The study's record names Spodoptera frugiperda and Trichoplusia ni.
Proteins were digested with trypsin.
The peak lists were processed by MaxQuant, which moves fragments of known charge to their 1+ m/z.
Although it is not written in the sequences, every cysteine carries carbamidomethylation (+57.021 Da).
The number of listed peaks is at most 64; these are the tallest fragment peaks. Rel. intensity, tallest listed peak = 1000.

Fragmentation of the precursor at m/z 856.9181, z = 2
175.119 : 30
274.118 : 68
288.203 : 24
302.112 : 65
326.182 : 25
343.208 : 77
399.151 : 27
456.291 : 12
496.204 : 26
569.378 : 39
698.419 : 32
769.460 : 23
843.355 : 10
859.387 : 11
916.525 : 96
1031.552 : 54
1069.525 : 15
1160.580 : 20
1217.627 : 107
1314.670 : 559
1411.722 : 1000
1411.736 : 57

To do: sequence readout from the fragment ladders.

The precursor has m/z 856.9181 and charge 2+, which gives a neutral mass of 1711.822 Da.

y ions in order from the C-terminus, measured from water plus a proton (19.018):
y1 175.119: +156.101 = R
y3 343.208: +168.089 = perhaps A + P (order unknown)
y4 456.291: +113.083 = L/I
y5 569.378: +113.087 = L/I
y6 698.419: +129.041 = E
y7 769.460: +71.041 = A
y8 916.525: +147.065 = F
y9 1031.552: +115.027 = D
y? 1217.627: +186.075 = perhaps W, or A + D, or E + G (order unknown)
y? 1314.670: +97.043 = P
y? 1411.722: +97.052 = P
Beyond the last y ion, up to the whole peptide (MH+): 301.11 = perhaps D + W (order unknown)

Result: <gap 301.11>PP<gap 186.075>DFAELL<gap 168.089>R, incomplete where a mass is shown. Mass does not tell L from I, so L stands for either.

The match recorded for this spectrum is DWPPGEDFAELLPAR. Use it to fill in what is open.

301.11 = DW (calculated 301.106)
186.075 = GE (calculated 186.064)
168.089 = PA (calculated 168.090)
Its calculated mass is 1711.821 Da, and the precursor gives 1711.822.

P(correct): 99%
Assigned peaks:
mz,ion
175.12,y1
343.21,y3
456.29,y4
569.38,y5
698.42,y6
769.46,y7
916.53,y8
1031.55,y9
1217.63,y11
1314.67,y12
1411.72,y13
302.11,b2
326.18,y3-NH3
274.12,a2
399.15,int(PGED)
496.20,int(PPGED)